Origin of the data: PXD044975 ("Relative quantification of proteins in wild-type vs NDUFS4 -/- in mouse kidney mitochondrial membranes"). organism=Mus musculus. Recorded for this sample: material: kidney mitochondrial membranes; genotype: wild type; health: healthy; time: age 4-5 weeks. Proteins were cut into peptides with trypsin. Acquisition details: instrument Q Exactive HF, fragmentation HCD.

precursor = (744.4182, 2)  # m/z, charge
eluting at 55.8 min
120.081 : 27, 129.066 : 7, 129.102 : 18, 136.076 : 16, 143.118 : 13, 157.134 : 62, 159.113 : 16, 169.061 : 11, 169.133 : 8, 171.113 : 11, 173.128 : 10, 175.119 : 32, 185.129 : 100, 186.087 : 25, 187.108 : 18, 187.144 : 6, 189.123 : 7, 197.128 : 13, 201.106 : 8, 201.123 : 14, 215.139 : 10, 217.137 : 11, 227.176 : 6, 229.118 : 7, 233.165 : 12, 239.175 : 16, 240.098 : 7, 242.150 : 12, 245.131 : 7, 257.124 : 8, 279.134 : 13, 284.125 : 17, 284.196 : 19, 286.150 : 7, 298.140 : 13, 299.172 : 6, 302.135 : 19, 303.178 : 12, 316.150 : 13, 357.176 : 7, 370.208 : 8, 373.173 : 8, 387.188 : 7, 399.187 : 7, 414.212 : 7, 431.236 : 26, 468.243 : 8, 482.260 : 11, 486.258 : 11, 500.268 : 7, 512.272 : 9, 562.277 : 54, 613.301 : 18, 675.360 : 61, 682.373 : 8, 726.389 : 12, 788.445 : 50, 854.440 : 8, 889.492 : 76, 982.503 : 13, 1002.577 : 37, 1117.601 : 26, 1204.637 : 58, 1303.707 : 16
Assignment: LAVSDLTLLMQQR - secure
PTMs: none
Theoretical neutral mass: 1486.8177 Da
Explained intensity: 74%
Organism: Mus musculus
Precursor neutral mass: 1486.822 Da
Residues the ladder does not order: L1-A2
Interpreted peaks: 143.118 -> internal AV-28 | 157.134 -> a2 | 159.113 -> internal VS-28 | 171.113 -> internal AV | 175.119 -> y1 | 185.129 -> b2 | 187.108 -> internal VS | 187.144 -> internal LT-28 | 197.128 -> internal LT-18 | 201.123 -> internal DL-28 | 215.139 -> internal LT | 217.137 -> internal LM-28 | 227.176 -> internal LL | 229.118 -> internal DL | 245.131 -> internal LM | 257.124 -> internal QQ | 284.125 -> internal VSD-18 | 284.196 -> b3 | 286.150 -> y2-17 | 298.140 -> internal SDL-18 | 302.135 -> internal VSD | 303.178 -> y2 | 316.150 -> internal SDL | 373.173 -> internal AVSD | 414.212 -> y3-17 | 431.236 -> y3 | 468.243 -> b5-18 | 486.258 -> b5 | 562.277 -> y4 | 675.360 -> y5 | 682.373 -> b7-18 | 788.445 -> y6 | 889.492 -> y7 | 1002.577 -> y8 | 1117.601 -> y9 | 1204.637 -> y10 | 1303.707 -> y11